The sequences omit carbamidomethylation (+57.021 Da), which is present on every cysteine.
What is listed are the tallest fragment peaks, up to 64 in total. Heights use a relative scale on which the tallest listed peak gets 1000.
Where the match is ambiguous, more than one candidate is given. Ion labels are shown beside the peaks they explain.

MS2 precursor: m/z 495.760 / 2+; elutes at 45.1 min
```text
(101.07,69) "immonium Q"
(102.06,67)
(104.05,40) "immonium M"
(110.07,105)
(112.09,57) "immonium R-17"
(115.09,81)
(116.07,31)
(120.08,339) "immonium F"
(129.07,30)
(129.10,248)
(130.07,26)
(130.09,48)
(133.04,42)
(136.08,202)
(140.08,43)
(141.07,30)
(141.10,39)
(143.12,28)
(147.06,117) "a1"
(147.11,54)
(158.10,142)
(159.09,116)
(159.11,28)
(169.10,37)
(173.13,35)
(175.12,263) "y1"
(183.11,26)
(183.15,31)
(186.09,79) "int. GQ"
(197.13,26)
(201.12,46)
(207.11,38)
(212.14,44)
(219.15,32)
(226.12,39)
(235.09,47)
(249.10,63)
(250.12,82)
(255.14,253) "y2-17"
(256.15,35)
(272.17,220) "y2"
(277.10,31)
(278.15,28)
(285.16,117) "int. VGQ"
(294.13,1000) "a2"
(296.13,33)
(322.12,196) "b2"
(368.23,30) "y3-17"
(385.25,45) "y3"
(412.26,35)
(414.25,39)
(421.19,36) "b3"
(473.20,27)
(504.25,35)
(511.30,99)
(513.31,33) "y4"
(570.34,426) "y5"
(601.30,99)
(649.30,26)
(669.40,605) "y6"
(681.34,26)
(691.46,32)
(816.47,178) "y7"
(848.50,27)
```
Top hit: (carb)-MFVGQIPR - very likely
Mods: carbamylation on the N-terminus
Chemical formula: C44H71N13O11S
Calculated monoisotopic mass: 989.5117 Da
Intensity explained: 62%
Cleavages seen: 7 of 7
Species: Homo sapiens
Measured neutral mass: 989.505 Da
Stretches of unproven order: none
Further peaks fit a co-eluting peptide: AALRPPLEEPAAPR [z=3] - 412.26 (b4) | 414.25 (y4) | 511.30 (y5) | 848.50 (b8)

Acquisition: The sample originates from Homo sapiens. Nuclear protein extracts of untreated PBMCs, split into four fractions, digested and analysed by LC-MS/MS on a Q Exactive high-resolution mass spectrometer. Sample conditions: material: peripheral blood mononuclear cells; treatment: untreated control; extract: nuclear proteins; method: Q Exactive LC-MS/MS. Peptides were generated by digestion with trypsin. Tandem mass spectra were obtained by HCD.